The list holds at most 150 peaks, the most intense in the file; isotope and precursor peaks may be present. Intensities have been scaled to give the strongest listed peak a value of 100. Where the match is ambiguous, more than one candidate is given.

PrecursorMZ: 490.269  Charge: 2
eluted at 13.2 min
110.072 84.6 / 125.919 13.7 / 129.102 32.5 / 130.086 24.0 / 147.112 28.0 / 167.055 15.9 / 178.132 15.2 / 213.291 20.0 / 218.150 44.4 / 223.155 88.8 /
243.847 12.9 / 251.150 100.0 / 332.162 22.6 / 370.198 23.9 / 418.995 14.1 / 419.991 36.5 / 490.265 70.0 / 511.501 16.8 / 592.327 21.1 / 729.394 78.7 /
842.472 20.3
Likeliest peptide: HLHTSSVAK (very strong)
Modified residues: none | Elemental formula: C42H70N14O13 | Theoretical neutral mass: 978.5247 Da | Bond coverage: 6 of 8 | Organism: Mus musculus | Neutral mass: 978.523 Da | Residues whose order the peaks leave open: T4-S6
Fragment annotation: 251.150 (b2) | 223.155 (a2) | 110.072 (H immonium) | 729.394 (y7) | 218.150 (y2) | 129.102 (y1-H2O) | 147.112 (y1) | 130.086 (y1-NH3) | 370.198 (b3-H2O) | 332.162 (b6++) | 592.327 (y6) | 842.472 (y8)

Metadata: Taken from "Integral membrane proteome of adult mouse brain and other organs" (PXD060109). Organism(s): Mus musculus. Sample details: genotype: wild type; material: spleen; extract: integral membrane fraction (carbonate-extracted); time: adult. Digestion of the proteins employed trypsin.